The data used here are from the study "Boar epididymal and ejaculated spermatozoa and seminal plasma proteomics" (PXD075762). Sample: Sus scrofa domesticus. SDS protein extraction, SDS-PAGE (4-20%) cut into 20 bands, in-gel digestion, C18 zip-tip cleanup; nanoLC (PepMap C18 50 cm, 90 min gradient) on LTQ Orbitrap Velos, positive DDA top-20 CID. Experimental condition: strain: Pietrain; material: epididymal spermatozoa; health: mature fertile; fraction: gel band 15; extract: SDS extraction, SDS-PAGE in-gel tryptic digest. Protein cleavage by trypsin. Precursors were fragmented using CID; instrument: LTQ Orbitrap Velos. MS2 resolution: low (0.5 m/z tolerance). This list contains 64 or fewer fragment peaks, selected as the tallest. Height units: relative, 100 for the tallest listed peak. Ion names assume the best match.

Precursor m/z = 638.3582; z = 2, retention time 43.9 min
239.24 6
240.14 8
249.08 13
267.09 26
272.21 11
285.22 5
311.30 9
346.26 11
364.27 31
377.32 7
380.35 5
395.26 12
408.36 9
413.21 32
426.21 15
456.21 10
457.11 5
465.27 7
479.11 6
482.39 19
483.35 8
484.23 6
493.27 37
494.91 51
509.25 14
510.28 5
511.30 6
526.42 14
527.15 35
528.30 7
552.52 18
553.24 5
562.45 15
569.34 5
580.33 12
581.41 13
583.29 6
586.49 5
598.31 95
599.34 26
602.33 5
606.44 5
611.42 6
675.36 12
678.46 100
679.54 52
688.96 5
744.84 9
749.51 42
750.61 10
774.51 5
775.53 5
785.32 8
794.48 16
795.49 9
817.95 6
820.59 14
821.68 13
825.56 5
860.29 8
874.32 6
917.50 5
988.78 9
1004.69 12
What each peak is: y2 272.21, b5 456.21, y4-NH3 465.27, y4 482.39, y4 isotope 483.35, y10^2+ 494.91, b6-H2O 509.25, b6-H2O isotope 510.28, b6 527.15, b6 isotope 528.30, y11^2+ 552.52, b7-H2O 580.33, y5 581.41, b7 598.31, b7 isotope 599.34, y6 678.46, y6 isotope 679.54, y7 749.51, y7 isotope 750.61, b9 794.48, b9 isotope 795.49, y8 820.59, y10 988.78, b11 1004.69
Peptide candidates:
#1 ATDPAAAPVPLPR 0.99
Molecular formula: C57H94N16O17
Calculated monoisotopic mass: 1274.6983 Da
Precursor error: +2.8 ppm
Intensity explained: 60%
Cleavages seen: 8 of 12
Source protein: Voltage-gated hydrogen channel 1 (HVCN1, A0A8D2ACN5)
Taxon: Sus scrofa
Precursor neutral mass: 1274.702 Da
Order taken from the database: A1-T2, P4-A5, P10-L11, P12-R13